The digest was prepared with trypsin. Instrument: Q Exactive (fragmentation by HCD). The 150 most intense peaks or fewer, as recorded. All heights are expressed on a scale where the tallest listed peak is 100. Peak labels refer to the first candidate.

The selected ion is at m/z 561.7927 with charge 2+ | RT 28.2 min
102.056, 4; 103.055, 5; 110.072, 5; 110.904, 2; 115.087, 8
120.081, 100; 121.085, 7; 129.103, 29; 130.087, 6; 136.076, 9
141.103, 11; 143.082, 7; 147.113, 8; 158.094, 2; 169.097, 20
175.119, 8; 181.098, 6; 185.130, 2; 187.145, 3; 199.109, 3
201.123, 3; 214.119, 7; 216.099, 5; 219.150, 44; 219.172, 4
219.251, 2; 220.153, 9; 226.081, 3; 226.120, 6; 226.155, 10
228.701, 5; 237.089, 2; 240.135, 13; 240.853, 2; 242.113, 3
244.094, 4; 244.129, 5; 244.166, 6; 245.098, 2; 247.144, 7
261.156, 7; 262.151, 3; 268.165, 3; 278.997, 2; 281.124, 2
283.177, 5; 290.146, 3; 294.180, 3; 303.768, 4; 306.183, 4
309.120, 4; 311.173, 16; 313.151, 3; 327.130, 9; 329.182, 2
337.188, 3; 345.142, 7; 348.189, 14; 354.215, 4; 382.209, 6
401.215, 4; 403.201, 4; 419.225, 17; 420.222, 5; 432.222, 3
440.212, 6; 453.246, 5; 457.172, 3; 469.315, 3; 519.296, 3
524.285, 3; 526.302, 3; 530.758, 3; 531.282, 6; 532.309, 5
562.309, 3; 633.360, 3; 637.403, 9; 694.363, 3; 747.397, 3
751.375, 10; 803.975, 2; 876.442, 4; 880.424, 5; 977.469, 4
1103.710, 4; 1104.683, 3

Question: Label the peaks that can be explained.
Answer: 147.113 is y1, 261.156 is y2, 348.189 is y3, 419.225 is y4, 532.309 is y5, 633.360 is y6, 747.397 is y7, 876.442 is y8, 247.144 is b2, 129.103 is y1-H2O, 130.087 is y1-NH3, 244.129 is y2-NH3, 401.215 is y4-H2O, 219.150 is a2, 327.130 is int. ENT-H2O, 329.182 is int. NTI, 345.142 is int. ENT, 102.056 is immonium E, 120.081 is immonium F, 121.085 is immonium F M+1, 220.153 is a2 M+1

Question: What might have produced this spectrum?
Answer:
#1 FVENTIASNK	0.99
Looks chimeric with: AAAPAAAAPAPAAAAPAVAKPAPKPK, 4+, precursor 562.58. Ions: 143.082 is b2, 214.119 is b3, 244.166 is y2, 311.173 is b4, 382.209 is b5, 453.246 is b6, 469.315 is y4, 524.285 is b7, 637.403 is y6